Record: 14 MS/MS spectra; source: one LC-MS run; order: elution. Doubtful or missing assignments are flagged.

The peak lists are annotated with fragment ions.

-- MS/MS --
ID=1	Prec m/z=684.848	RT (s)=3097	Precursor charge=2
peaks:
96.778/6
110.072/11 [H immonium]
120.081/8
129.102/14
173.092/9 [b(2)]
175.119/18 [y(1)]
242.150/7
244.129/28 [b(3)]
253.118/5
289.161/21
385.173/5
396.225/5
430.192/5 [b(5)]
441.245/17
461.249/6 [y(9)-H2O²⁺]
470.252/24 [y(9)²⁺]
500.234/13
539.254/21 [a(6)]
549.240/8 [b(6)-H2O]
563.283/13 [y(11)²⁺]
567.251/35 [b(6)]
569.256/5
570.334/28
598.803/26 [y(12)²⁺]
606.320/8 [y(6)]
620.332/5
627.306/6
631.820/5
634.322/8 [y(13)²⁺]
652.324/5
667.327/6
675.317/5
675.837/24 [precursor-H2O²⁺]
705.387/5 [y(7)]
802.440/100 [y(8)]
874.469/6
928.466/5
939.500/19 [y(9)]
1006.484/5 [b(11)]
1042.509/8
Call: TAAGEHPVSGVSTR (prob. 99%)
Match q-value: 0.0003
Cleavage: one end was not made by the enzyme

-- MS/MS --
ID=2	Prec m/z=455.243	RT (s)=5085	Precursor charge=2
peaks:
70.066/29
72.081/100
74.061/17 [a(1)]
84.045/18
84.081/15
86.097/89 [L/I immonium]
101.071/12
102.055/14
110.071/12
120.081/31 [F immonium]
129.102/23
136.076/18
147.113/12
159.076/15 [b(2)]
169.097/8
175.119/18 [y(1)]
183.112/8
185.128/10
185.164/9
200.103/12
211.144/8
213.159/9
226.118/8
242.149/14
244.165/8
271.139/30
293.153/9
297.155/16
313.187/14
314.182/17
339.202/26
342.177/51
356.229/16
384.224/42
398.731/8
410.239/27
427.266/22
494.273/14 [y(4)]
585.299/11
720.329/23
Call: TGGSIAFTR (prob. 55%)

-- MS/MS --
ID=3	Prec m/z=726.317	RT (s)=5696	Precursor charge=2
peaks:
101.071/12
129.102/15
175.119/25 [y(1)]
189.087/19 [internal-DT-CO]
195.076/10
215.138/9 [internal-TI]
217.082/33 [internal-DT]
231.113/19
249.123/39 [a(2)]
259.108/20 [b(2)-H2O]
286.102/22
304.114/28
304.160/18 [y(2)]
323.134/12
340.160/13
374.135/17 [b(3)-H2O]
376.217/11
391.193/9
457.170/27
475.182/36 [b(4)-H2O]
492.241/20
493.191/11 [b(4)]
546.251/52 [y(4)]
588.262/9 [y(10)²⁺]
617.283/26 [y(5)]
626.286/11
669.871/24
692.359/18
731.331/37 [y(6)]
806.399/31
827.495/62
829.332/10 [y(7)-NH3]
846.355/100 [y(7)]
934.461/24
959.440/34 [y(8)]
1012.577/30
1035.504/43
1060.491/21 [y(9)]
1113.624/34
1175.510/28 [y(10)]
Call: EFDTIDNAP(ox)EER (prob. 75%)

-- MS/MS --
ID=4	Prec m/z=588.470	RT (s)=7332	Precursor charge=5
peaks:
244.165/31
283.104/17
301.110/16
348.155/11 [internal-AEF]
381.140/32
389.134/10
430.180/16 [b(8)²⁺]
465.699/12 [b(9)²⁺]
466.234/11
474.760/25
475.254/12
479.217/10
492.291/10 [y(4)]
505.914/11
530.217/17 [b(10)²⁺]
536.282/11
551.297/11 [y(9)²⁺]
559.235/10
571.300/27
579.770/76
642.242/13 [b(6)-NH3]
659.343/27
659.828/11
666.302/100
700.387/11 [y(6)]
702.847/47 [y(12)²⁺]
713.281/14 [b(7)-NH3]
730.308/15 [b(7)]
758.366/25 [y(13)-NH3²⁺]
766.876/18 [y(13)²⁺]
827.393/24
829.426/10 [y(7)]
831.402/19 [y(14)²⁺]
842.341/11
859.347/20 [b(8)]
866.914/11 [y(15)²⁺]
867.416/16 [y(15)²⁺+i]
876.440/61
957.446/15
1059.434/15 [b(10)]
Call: QDRDSGAEAEFAEQSSESK(cam)EHAGLFR (prob. 65%); alternatively QDRDSGAEAEFAEQSSE(cam)SKEHAGLFR (prob. 5%)
The peaks do not settle the modification site.

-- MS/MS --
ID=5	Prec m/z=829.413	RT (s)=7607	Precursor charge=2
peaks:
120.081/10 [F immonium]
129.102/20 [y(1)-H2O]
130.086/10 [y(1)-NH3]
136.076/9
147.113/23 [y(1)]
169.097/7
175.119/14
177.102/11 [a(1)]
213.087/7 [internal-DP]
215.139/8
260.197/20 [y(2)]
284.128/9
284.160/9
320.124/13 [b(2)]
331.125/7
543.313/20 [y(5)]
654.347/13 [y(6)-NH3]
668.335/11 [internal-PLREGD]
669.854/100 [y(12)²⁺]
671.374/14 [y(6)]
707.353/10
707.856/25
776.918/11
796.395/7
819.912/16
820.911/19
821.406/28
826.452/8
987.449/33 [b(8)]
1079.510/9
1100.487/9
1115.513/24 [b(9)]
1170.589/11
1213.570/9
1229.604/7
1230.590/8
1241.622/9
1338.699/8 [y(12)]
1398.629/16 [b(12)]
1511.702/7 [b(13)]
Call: (cam)-FDPLREGDQPGELK (prob. 30%); alternatively FD(cam)PLREGDQPGELK (prob. 5%)
The peaks do not settle the modification site.

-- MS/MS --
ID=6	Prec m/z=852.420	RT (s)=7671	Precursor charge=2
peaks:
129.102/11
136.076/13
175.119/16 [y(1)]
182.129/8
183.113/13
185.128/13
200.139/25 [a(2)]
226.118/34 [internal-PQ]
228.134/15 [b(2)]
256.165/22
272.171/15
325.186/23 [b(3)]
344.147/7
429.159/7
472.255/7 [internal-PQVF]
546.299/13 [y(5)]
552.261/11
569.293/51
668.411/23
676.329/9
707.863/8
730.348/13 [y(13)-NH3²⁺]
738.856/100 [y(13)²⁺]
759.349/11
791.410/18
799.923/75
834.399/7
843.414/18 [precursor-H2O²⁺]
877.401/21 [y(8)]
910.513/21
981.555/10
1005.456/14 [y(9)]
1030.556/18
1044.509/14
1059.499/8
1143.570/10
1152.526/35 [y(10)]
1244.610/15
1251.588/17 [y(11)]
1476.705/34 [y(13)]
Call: QVPQVFQSEDSGNIR (prob. 98%)
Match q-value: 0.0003
Cleavage: one end was not made by the enzyme

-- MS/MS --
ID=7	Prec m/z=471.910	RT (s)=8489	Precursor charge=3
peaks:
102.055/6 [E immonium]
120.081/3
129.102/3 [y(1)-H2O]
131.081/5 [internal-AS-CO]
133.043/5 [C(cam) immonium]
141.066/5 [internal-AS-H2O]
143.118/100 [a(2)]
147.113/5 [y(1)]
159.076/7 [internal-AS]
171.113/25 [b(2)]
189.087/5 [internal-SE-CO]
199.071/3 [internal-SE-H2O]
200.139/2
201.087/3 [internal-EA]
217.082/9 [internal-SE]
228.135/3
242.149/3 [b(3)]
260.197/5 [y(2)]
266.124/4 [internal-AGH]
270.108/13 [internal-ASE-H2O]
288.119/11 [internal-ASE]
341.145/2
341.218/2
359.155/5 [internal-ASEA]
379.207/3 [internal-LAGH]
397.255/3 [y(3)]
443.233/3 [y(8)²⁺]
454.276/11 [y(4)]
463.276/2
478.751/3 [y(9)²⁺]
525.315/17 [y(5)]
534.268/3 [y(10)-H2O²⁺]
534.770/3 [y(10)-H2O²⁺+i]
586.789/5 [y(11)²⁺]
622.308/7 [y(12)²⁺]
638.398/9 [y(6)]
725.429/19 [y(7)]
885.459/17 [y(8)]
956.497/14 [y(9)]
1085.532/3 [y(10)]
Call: GIASEAC(cam)SLAGHLK (prob. 99%)
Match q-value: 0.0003
Cleavage: one end was not made by the enzyme

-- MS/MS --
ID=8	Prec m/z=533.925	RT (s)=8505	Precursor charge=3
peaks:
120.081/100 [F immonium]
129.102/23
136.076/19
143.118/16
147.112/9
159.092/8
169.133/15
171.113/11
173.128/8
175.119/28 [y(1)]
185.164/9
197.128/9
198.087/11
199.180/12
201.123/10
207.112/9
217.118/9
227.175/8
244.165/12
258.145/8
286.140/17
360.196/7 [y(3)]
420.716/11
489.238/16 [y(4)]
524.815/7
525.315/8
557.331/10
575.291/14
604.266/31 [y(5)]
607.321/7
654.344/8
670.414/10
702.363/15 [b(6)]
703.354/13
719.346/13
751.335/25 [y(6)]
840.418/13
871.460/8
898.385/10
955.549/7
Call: KLGM(cam)SQFFDEQGR (prob. 55%); alternatively (cam)-KLGMSQFFDEQGR (prob. 10%); alternatively K(cam)LGMSQFFDEQGR (prob. 5%)
The peaks do not settle the modification site.

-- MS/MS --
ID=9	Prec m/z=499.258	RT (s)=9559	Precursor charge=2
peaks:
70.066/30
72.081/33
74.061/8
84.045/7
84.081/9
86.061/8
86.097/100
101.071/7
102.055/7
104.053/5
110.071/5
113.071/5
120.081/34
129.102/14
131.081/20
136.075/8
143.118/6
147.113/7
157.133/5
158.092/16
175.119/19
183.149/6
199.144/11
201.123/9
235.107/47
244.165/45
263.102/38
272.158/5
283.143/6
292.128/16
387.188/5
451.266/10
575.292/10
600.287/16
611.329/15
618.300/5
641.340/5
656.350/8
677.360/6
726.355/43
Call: unidentified

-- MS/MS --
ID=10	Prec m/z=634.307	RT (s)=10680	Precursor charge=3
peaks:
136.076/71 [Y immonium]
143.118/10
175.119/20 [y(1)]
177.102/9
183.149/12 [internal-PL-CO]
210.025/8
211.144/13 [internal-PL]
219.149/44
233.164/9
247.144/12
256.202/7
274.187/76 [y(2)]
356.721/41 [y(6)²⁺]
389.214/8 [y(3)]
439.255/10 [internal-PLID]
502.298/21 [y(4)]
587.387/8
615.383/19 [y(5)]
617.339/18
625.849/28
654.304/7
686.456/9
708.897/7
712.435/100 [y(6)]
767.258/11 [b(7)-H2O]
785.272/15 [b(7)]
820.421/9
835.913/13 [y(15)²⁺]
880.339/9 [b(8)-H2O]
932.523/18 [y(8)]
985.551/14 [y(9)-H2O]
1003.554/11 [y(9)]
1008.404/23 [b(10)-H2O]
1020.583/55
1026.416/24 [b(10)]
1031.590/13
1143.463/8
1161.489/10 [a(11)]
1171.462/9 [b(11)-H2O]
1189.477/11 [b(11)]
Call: ETC(cam)ESGVIAGYPLIDVR and a sodium ion in place of a proton (+21.982 Da), position not fixed by the fragments (prob. 90%)

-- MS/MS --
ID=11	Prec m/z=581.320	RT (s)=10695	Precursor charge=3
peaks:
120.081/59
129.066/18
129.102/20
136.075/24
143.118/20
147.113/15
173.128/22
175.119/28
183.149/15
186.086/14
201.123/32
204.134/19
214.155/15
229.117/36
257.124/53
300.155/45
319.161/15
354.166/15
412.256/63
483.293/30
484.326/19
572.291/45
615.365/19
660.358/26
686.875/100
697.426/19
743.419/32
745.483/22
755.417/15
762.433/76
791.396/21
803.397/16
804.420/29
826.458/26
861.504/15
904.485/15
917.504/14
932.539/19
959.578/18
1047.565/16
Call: no confident match

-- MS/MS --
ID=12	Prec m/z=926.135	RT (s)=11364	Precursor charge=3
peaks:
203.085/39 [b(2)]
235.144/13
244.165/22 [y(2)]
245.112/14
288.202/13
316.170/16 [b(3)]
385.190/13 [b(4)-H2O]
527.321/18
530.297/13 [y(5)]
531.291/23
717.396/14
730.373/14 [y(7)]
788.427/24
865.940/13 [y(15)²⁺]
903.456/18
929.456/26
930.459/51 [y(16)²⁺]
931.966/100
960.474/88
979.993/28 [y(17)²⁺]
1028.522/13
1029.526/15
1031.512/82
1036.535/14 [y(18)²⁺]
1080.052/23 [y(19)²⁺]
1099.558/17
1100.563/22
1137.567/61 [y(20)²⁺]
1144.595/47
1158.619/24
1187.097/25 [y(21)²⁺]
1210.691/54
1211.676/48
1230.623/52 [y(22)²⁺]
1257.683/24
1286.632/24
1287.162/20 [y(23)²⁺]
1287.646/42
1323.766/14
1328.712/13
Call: MALSVDSLVEQRPLYEVDEATGQPK picked at isotope +1 (prob. 99%)
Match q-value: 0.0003

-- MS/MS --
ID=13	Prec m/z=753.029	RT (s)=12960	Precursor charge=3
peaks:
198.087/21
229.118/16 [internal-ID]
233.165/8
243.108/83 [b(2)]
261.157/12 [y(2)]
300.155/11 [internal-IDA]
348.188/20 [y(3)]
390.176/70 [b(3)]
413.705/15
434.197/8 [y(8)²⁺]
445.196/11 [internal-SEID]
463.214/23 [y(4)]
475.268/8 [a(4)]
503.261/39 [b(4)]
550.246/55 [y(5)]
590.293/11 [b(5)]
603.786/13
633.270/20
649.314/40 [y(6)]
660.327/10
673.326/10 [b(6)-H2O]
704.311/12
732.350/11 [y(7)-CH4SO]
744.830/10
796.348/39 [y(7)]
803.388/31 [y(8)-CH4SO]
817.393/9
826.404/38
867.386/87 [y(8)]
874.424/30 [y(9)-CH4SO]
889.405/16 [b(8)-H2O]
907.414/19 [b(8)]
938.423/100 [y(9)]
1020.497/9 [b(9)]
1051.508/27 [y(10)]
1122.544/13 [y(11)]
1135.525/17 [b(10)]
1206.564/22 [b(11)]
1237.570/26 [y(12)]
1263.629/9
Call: (cam)-GQFISTSEIDALAAM(ox)VSDSNK (prob. 65%)

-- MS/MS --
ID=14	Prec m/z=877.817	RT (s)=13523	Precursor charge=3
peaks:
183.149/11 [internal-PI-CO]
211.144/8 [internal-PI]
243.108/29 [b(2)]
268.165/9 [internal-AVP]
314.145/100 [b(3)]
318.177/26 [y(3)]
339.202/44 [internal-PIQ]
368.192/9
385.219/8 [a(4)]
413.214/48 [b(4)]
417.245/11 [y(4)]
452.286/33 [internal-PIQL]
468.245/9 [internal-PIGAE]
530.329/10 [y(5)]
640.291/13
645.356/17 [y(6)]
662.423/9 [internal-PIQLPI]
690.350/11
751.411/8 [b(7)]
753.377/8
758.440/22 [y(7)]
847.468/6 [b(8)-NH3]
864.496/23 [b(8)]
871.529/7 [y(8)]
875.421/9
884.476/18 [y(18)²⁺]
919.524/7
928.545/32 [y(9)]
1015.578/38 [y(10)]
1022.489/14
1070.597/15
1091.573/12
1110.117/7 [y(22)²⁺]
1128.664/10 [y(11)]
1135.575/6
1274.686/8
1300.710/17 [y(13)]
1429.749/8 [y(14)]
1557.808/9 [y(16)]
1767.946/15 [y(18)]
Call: (cam)-ANAVPIQLPIGAEGDLSGIIDLVGNK (prob. 70%)

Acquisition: The study examines how naturally resistant marine Synechococcus cyanobacteria resist infection by specialist and generalist cyanophages, and whether resistance acts outside the cell (blocking entry) or inside it (arrest during infection). Proteomics was run on cyanobacterial cultures infected with cyanophages, plus an uninfected culture. Conditions of this sample: organism: Synechococcus; treatment: cyanophage infection. The digestion used trypsin. The spectra come from Q Exactive, and fragmentation was by HCD.